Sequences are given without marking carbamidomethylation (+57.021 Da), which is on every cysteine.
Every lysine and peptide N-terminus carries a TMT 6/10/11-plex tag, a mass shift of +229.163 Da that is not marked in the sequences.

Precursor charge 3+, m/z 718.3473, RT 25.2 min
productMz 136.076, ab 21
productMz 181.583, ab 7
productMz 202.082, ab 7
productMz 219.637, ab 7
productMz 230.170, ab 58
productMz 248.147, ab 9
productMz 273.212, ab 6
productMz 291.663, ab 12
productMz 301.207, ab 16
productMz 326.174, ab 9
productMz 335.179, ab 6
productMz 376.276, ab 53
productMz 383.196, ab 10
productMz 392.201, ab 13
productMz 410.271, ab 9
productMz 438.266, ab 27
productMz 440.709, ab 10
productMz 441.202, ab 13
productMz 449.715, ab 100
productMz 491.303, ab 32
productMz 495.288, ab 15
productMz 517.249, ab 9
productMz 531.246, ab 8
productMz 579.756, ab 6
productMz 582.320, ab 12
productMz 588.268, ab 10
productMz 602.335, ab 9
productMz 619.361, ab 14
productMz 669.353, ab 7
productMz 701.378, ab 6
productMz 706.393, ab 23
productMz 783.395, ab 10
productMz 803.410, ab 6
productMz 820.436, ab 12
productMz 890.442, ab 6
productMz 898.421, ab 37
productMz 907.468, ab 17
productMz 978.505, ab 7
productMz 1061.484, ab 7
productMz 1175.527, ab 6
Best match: AHGSSNDYNASNSQDK
Assignment confidence: 99%
Modified residues: only the fixed ones; Molecular formula: C82[13C]8H139N25[15N]2O34; Monoisotopic mass: 2152.0187 Da; Precursor mass error: +0.6 ppm; Share of listed intensity explained: 97%; Bonds covered: 15 of 15; Protein match: Rhoptry neck protein 2 (PF3D7_1452000, Q8IKV6); Location: 111-126; Species: Plasmodium falciparum; Observed mass: 2152.020 Da
Marked peaks:
productMz 136.076, ab 21, annotation imm. Y
productMz 181.583, ab 7, annotation none
productMz 202.082, ab 7, annotation int. SN
productMz 219.637, ab 7, annotation b(2)^2+
productMz 230.170, ab 58, annotation cleaved tag
productMz 248.147, ab 9, annotation b(3)^2+
productMz 273.212, ab 6, annotation a(1)
productMz 291.663, ab 12, annotation b(4)^2+
productMz 301.207, ab 16, annotation b(1)
productMz 326.174, ab 9, annotation b(5)-H2O^2+
productMz 335.179, ab 6, annotation b(5)^2+
productMz 376.276, ab 53, annotation y(1)
productMz 383.196, ab 10, annotation b(6)-H2O^2+
productMz 392.201, ab 13, annotation b(6)^2+
productMz 410.271, ab 9, annotation a(2)
productMz 438.266, ab 27, annotation b(2)
productMz 440.709, ab 10, annotation b(7)-H2O^2+
productMz 441.202, ab 13, annotation b(7)-NH3^2+
productMz 449.715, ab 100, annotation b(7)^2+
productMz 491.303, ab 32, annotation y(2)
productMz 495.288, ab 15, annotation b(3)
productMz 517.249, ab 9, annotation none
productMz 531.246, ab 8, annotation b(8)^2+
productMz 579.756, ab 6, annotation b(9)-NH3^2+
productMz 582.320, ab 12, annotation b(4)
productMz 588.268, ab 10, annotation b(9)^2+
productMz 602.335, ab 9, annotation y(3)-NH3
productMz 619.361, ab 14, annotation y(3)
productMz 669.353, ab 7, annotation b(5)
productMz 701.378, ab 6, annotation none
productMz 706.393, ab 23, annotation y(4)
productMz 783.395, ab 10, annotation b(6)
productMz 803.410, ab 6, annotation y(5)-NH3
productMz 820.436, ab 12, annotation y(5)
productMz 890.442, ab 6, annotation y(6)-NH3
productMz 898.421, ab 37, annotation b(7)
productMz 907.468, ab 17, annotation y(6)
productMz 978.505, ab 7, annotation y(7)
productMz 1061.484, ab 7, annotation b(8)
productMz 1175.527, ab 6, annotation b(9)

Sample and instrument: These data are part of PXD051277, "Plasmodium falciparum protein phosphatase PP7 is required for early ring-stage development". Species: Plasmodium falciparum 3D7. Proteolytic enzyme: trypsin. Precursors were fragmented using HCD; instrument: Orbitrap Eclipse.